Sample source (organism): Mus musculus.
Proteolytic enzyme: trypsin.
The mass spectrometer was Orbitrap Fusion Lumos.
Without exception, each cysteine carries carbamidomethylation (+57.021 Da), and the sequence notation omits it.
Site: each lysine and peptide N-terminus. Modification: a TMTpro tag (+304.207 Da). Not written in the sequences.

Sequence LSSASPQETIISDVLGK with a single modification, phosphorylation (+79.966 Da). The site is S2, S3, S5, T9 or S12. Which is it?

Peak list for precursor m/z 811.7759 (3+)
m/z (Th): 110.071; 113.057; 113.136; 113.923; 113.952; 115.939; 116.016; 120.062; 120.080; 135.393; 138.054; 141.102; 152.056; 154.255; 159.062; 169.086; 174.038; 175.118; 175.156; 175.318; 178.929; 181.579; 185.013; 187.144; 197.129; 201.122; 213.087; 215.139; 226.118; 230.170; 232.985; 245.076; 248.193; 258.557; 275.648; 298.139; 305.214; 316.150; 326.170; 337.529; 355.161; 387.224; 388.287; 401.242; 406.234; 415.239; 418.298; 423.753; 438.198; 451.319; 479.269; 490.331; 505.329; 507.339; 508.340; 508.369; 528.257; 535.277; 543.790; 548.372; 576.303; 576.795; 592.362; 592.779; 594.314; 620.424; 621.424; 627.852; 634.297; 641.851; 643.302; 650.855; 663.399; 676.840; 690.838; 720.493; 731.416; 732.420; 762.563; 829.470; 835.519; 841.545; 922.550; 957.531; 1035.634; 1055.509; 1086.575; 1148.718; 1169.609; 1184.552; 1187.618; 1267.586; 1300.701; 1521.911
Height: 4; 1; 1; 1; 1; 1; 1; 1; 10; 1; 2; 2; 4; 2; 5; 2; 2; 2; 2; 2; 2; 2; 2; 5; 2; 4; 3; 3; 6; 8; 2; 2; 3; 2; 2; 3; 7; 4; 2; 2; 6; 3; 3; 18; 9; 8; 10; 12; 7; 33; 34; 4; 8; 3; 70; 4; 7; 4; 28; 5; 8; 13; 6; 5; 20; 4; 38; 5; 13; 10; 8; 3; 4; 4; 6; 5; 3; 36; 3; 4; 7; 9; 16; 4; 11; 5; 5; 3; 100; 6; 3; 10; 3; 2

The fragment evidence, b3 at 592.362 and b4 at 663.399, agrees with S5 but not with S3. Placement on S5 fits b2 at 505.329, b3 at 592.362 and b4 at 663.399; placement on S2 does not. The assignment to S5 agrees with b7 at 1055.509 and b8 at 1184.552, while the assignment to T9 does not. Site: S5. Peptide: LSSAS[Phospho]PQETIISDVLGK.

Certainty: secure
Fragment ions: y1 = 451.319; y2 = 508.340; y3 = 621.424; y4 = 720.493; y5 = 835.519; y6 = 922.550; y7 = 1035.634; y8 = 1148.718; b1 = 418.298; b2 = 505.329; b3 = 592.362; b4 = 663.399; b7 = 1055.509; b8 = 1184.552; y2-H2O = 490.331; b5-H3PO4 = 732.420; b6-H3PO4 = 829.470; b7-H3PO4 = 957.531; b8-H3PO4 = 1086.575; b9-H3PO4 = 1187.618; b9-H2O = 1267.586; b10-H3PO4 = 1300.701; internal ISD-H2O = 298.139; internal ISD = 316.150; internal PQE = 355.161; tag ion = 305.214